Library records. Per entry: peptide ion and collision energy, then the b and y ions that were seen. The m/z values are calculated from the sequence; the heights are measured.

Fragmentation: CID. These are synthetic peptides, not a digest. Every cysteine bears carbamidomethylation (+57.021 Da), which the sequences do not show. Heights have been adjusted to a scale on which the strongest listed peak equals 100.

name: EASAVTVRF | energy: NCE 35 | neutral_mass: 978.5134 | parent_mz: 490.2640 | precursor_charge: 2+
Peak m/z  rel_int  assignment
166.086  5.0  y(1)
201.087  2.0  b(2)
322.187  20.0  y(2)
359.156  3.0  b(4)
390.224  4.0  y(7)²⁺
407.725  9.0  b(8)²⁺
421.256  15.0  y(3)
458.225  9.0  b(5)
522.303  100.0  y(4)
559.272  2.0  b(6)
621.372  25.0  y(5)
692.409  4.0  y(6)
779.441  8.0  y(7)
814.442  5.0  b(8)

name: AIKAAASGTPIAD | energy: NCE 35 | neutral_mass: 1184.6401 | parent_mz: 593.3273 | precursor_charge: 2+
Peak m/z  rel_int  assignment
185.128  2.0  b(2)
205.082  14.0  y(2)
313.223  4.0  b(3)
318.166  1.0  y(3)
384.261  5.0  b(4)
415.219  88.0  y(4)
434.748  10.0  b(10)²⁺
455.298  23.0  b(5)
491.290  14.0  b(11)²⁺
501.267  8.0  y(11)²⁺
516.266  11.0  y(5)
526.335  92.0  b(6)
557.809  1.0  y(12)²⁺
573.288  16.0  y(6)
613.367  24.0  b(7)
660.320  49.0  y(7)
670.388  11.0  b(8)
731.357  26.0  y(8)
771.436  100.0  b(9)
802.394  5.0  y(9)
868.489  8.0  b(10)
873.431  33.0  y(10)
981.573  56.0  b(11)
1001.526  16.0  y(11)
1052.610  1.0  b(12)

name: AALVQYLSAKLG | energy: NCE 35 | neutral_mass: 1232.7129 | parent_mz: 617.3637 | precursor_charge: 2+
Peak m/z  rel_int  assignment
189.123  10.0  y(2)
256.166  7.0  b(3)
317.218  15.0  y(3)
355.234  10.0  b(4)
388.255  7.0  y(4)
475.287  24.0  y(5)
483.293  11.0  b(5)
489.785  3.0  y(9)²⁺
523.306  76.0  b(10)²⁺
546.327  7.0  y(10)²⁺
579.848  100.0  b(11)²⁺
581.845  8.0  y(11)²⁺
588.372  16.0  y(6)
646.356  16.0  b(6)
751.435  13.0  y(7)
759.440  32.0  b(7)
846.472  11.0  b(8)
879.493  18.0  y(8)
917.509  37.0  b(9)
978.562  7.0  y(9)
1045.604  72.0  b(10)
1091.646  2.0  y(10)

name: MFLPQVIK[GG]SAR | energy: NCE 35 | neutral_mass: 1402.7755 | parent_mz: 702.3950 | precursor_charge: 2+
Peak m/z  rel_int  assignment
246.156  1.0  y(2)
279.116  10.0  b(2)
333.188  5.0  y(3)
392.200  11.0  b(3)
489.253  2.0  b(4)
506.799  100.0  y(8)²⁺
563.341  33.0  y(9)²⁺
575.326  9.0  y(4)
617.312  2.0  b(5)
636.875  3.0  y(10)²⁺
688.410  12.0  y(5)
716.380  3.0  b(6)
787.478  7.0  y(6)
829.464  4.0  b(7)
915.537  3.0  y(7)
1012.590  44.0  y(8)
1071.602  3.0  b(8)
1125.674  3.0  y(9)
1229.671  2.0  b(10)

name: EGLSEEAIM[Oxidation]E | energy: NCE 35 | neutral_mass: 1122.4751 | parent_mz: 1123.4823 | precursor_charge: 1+
Peak m/z  rel_int  assignment
408.180  12.5  y(3)
479.217  9.7  y(4)
516.230  2.8  b(5)
608.260  13.9  y(5)
645.273  9.7  b(6)
716.310  45.8  b(7)
737.302  6.9  y(6)
824.334  15.3  y(7)
829.394  100.0  b(8)
937.418  5.6  y(8)
976.429  83.3  b(9)
994.440  6.9  y(9)